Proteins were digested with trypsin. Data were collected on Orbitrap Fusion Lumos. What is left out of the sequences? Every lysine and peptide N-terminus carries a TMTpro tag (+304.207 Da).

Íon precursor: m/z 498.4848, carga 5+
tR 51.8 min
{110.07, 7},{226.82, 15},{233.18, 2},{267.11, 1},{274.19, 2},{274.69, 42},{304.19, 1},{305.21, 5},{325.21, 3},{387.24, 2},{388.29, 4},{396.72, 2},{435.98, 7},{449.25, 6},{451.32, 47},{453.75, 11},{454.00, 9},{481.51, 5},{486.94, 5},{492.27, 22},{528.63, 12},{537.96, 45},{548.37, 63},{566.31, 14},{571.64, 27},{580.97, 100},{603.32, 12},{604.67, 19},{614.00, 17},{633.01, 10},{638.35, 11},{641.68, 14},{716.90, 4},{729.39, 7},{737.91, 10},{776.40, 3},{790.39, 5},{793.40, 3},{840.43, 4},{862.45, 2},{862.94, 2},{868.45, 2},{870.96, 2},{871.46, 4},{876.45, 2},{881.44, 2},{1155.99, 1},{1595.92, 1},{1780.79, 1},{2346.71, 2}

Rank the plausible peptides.
RMQLNEELRHEVTPK
How sure: 0.99

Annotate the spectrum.
imm. H = 110.07; int HE = 267.11; y2++ = 274.69; cleaved tag = 305.21; y3++ = 325.21; y1 = 451.32; b9+++ = 492.27; b10+++ = 537.96; y2 = 548.37; b11+++ = 580.97; b7++ = 603.32; b12+++ = 614.00; b9-NH3++ = 729.39; b9++ = 737.91; b11-NH3++ = 862.45; b11-NH3++ isotope = 862.94; b11++ = 870.96; b11++ isotope = 871.46

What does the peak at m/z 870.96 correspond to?
Peak m/z 870.96 -> b11++: the first 11 residues (RMQLNEELRHE), charge 2+.

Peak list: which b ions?
b7, b9, b10, b11 and b12.

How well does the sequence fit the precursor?
Against the calculated m/z of 498.4848, the error is 0.0 ppm.

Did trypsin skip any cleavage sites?
Cleavage was missed after R1 and R9, for a total of 2.